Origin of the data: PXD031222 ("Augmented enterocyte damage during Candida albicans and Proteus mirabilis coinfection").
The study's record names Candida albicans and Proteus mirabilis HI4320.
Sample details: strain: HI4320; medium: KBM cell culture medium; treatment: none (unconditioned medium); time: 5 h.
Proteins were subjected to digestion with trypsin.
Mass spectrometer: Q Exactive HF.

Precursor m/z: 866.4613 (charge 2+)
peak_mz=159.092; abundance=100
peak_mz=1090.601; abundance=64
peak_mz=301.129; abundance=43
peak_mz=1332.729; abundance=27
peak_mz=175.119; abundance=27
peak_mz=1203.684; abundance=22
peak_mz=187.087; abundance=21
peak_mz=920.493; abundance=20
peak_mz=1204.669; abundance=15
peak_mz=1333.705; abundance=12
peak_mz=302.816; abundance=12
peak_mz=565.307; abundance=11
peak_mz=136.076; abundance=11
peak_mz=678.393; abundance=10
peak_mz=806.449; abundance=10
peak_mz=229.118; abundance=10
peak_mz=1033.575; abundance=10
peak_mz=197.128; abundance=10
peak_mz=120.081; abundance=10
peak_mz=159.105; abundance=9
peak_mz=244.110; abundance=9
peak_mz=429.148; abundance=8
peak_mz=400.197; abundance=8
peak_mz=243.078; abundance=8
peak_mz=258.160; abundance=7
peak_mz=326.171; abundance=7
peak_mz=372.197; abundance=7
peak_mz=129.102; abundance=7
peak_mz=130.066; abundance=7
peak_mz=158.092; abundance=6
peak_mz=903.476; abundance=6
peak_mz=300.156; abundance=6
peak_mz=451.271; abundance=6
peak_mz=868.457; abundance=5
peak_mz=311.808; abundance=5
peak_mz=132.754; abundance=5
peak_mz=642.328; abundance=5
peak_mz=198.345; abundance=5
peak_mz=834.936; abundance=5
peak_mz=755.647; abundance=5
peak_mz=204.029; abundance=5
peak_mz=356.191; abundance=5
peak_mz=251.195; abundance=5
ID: GGWVELGLNQINYLR
Confidence: 0.99
Modifications: none
Elemental formula: C79H122N22O22
Calculated monoisotopic mass: 1730.9104 Da
Explained intensity: 70%
Cleavages seen: 11 of 14
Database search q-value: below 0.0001
Taxon: Proteus mirabilis
Residues the ladder does not order: G1-W3, Y13-L14
What each peak is: 136.08: immonium Y | 158.09: y1-NH3 | 159.09: immonium W | 175.12: y1 | 229.12: internal VE | 244.11: internal GW | 300.16: internal ELG | 301.13: b3 | 356.19: internal LNQ | 400.20: b4 | 451.27: y3 | 565.31: y4 | 642.33: b6 | 678.39: y5 | 806.45: y6 | 903.48: y7-NH3 | 920.49: y7 | 1033.58: y8 | 1090.60: y9 | 1203.68: y10 | 1332.73: y11